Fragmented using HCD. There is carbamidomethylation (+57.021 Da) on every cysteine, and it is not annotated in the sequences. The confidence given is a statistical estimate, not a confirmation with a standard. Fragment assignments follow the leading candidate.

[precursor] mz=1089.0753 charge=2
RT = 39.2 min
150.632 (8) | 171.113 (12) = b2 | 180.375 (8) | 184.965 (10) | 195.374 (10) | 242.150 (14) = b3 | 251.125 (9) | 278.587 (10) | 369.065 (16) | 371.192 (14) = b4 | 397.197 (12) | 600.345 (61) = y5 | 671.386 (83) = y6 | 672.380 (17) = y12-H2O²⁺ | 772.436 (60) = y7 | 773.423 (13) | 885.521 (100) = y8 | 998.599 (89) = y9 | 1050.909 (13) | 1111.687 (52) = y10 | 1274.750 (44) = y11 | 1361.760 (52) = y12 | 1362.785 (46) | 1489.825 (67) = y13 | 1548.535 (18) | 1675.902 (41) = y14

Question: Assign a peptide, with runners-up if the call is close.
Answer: {"VAAEMWQSYLILTAPLSQR": "99%"}

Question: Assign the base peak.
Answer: The identity of the m/z 885.521 peak is y8: the last 8 residues (LTAPLSQR), charge 1+.